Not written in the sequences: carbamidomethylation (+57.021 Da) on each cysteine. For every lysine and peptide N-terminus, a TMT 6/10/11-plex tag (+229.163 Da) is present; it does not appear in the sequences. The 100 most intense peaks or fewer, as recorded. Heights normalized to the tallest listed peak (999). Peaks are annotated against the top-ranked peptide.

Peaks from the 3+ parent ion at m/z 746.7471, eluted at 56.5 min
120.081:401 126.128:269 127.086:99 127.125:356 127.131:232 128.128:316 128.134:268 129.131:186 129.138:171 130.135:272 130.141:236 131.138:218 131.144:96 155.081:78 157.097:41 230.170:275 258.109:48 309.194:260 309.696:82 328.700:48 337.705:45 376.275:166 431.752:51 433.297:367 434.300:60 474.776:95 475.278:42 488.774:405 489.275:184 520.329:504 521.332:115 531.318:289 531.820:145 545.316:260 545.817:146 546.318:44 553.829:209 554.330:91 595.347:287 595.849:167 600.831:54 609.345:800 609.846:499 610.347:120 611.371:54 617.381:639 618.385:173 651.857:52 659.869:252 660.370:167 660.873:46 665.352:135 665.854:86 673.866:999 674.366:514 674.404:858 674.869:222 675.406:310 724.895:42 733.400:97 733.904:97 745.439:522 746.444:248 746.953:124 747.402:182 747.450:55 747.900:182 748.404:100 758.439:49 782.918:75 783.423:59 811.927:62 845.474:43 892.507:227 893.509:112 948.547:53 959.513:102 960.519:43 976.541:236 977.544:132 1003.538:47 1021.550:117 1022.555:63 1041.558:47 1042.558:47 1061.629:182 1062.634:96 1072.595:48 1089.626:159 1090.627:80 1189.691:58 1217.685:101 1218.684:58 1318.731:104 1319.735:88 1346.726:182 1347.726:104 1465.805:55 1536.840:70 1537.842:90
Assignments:
m/z 376.275: y1 +K
m/z 433.297: y2 +G
m/z 520.329: y3 +S
m/z 617.381: y4 +P
m/z 309.194: y4 2+
m/z 674.404: y5 +G
m/z 337.705: y5 2+
m/z 892.507: y7 +FA
m/z 1021.550: y8 +E
m/z 431.752: b5 2+
m/z 976.541: b6 +N
m/z 488.774: b6 2+
m/z 1089.626: b7 +L
m/z 545.316: b7 2+
m/z 1217.685: b8 +Q
m/z 609.345: b8 2+
m/z 1346.726: b9 +E
m/z 673.866: b9 2+
m/z 782.918: b11 2+ +FA
m/z 328.700: y5-H2O 2+
m/z 1003.538: y8-H2O
m/z 611.371: b3-NH3
m/z 758.439: b4-NH3
m/z 845.474: b5-NH3
m/z 959.513: b6-NH3
m/z 1072.595: b7-NH3
m/z 600.831: b8-NH3 2+
m/z 665.352: b9-NH3 2+
m/z 948.547: a6
m/z 1061.629: a7
m/z 1189.691: a8
m/z 1318.731: a9
m/z 127.086: internal-GP-CO
m/z 155.081: internal-GP
m/z 258.109: internal-QE
m/z 120.081: Imm-F
m/z 230.170: whole tag
m/z 126.128: tag reporter
m/z 127.125: tag reporter
m/z 127.131: tag reporter
m/z 128.128: tag reporter
m/z 128.134: tag reporter
m/z 129.131: tag reporter
m/z 129.138: tag reporter
m/z 130.135: tag reporter
m/z 130.141: tag reporter
m/z 131.138: tag reporter
m/z 131.144: tag reporter
m/z 309.696: y4 2+ iso1
m/z 434.300: y2 iso1
m/z 489.275: b6 2+ iso1
m/z 521.332: y3 iso1
m/z 545.817: b7 2+ iso1
m/z 546.318: b7 2+ iso2
m/z 609.846: b8 2+ iso1
m/z 610.347: b8 2+ iso2
m/z 618.385: y4 iso1
m/z 665.854: b9-NH3 2+ iso1
m/z 674.366: b9 2+ iso1
m/z 674.869: b9 2+ iso2
m/z 675.406: y5 iso1
m/z 783.423: b11 2+ iso1
m/z 893.509: y7 iso1
m/z 960.519: b6-NH3 iso1
m/z 977.544: b6 iso1
m/z 1022.555: y8 iso1
m/z 1062.634: a7 iso1
m/z 1090.627: b7 iso1
m/z 1218.684: b8 iso1
m/z 1319.735: a9 iso1
m/z 1347.726: b9 iso1
Plausible peptides:
1. RELFSNLQEFAGPSGK, 99%
Mods: only the fixed ones
Molecular formula: C95[13C]8H162N24[15N]2O29
Calculated monoisotopic mass: 2237.2210 Da
Precursor mass error: -0.7 ppm
Explained intensity: 79%
Residues the ladder does not order: R1-S5, F10-A11

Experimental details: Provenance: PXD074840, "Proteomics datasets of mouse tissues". The material is from Mus musculus. Sample details: strain: C57BL/6N; sex: male and female mixed in TMT set. Digestion protease: trypsin. Measured on Orbitrap Exploris 240 (HCD).